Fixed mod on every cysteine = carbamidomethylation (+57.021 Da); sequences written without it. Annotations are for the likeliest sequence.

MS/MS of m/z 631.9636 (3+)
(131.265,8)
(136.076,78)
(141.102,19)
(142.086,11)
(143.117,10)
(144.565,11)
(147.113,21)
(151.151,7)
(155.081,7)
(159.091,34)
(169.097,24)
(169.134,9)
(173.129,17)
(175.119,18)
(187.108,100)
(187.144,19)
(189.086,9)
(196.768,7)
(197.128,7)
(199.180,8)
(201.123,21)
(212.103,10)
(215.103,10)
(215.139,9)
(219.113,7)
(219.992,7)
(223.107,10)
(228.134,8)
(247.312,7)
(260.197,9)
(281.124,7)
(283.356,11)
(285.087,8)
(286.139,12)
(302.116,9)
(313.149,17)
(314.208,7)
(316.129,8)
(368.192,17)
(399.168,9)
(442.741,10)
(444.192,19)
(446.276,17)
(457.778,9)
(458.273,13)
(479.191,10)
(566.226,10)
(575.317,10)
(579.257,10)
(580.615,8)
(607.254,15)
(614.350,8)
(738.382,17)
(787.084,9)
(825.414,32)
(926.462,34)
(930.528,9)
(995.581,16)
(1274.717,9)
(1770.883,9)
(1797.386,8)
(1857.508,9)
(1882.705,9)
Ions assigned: 187.11 [a2]; 136.08 [Y immonium]; 926.46 [y7]; 159.09 [W immonium]; 825.41 [y6]; 147.11 [y1]; 444.19 [int. PASGM]; 738.38 [y5]; 313.15 [int. PASG]; 446.28 [y3]; 607.25 [int. PASGMY]; 215.10 [b2]; 575.32 [y4]; 479.19 [int. YEW]; 566.23 [int. SYEW]; 260.20 [y2]
Match: DVPASGMYFTSYEWLK [99%]
Modified residues: none
Molecular formula: C89H124N18O26S
Precursor mass error: +1.8 ppm
Explained intensity: 47%
Bond coverage: 8 of 15
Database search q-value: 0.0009
Residues whose order the peaks leave open: D1-V2, P3-F9

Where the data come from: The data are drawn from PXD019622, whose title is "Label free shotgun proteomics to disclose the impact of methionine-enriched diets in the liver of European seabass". The sample comes from Dicentrarchus labrax. Recorded for this sample: material: liver; time: 85 days of feeding. The proteins underwent trypsin digestion. The spectra were recorded on Q Exactive.